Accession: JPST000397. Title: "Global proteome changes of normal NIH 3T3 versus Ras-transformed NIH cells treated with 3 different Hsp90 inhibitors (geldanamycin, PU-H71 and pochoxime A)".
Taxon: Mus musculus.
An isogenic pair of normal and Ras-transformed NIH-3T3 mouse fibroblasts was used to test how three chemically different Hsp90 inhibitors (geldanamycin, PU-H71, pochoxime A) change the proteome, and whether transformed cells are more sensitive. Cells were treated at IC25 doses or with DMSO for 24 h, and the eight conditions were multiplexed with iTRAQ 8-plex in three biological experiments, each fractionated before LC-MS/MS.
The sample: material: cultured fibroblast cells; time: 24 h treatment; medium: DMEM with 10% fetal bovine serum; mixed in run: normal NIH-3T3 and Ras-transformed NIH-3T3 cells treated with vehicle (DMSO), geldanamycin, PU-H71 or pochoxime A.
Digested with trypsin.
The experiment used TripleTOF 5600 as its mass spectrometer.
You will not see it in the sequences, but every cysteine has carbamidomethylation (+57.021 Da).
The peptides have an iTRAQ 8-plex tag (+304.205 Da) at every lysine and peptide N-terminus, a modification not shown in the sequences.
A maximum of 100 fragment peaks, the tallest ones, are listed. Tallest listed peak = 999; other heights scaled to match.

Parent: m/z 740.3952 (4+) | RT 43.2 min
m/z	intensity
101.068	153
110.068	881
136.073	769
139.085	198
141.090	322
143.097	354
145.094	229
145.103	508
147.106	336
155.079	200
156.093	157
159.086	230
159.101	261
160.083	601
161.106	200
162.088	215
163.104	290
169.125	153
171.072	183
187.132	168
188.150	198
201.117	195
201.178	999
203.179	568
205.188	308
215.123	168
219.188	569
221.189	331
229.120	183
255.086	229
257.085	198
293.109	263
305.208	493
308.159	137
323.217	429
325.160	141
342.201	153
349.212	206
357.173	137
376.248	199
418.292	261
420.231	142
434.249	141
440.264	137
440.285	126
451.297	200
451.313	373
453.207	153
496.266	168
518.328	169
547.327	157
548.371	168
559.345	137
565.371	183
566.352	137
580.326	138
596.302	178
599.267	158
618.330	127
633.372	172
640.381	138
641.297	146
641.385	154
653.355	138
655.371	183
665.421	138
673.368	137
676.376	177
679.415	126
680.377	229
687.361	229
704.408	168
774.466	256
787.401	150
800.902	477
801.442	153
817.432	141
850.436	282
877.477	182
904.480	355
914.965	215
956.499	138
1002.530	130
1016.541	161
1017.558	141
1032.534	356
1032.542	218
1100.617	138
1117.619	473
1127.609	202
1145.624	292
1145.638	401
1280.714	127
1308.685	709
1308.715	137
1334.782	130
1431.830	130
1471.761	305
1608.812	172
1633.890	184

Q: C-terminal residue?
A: Lysine, i.e. K.

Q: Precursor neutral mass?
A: Mass (neutral) 2957.552 Da, computed as (m/z − 1.00728) × 4.

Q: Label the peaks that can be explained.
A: 451.313 = y1 +K, 565.371 = y2 +N, 680.377 = y3 +D, 817.432 = y4 +H, 904.480 = y5 +S, 1017.558 = y6 +L, 518.328 = b2 +GR, 704.408 = b3 +W, 1032.542 = b7, 1145.638 = b8 +L, 1308.715 = b9 +Y, 1471.761 = b10 +Y, 800.902 = b11 2+ +E, 850.436 = b12 2+ +V, 914.965 = b13 2+ +E, 1127.609 = b8-H2O, 136.073 = imm Y

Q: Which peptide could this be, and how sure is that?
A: GRWPGSSLYYEVEILSHDNK, almost certain

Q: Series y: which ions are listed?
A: y1, y2, y3, y4, y5 and y6.

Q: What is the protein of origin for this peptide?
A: Delta(14)-sterol reductase LBR (Lbr, Q3U9G9), residues 14 to 33.

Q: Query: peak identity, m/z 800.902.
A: The peak at m/z 800.902 comes from b11 2+, that is, the first 11 residues (GRWPGSSLYYE), charge 2+.

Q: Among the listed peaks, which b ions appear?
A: b2, b3, b7, b8, b9, b10, b11, b12 and b13.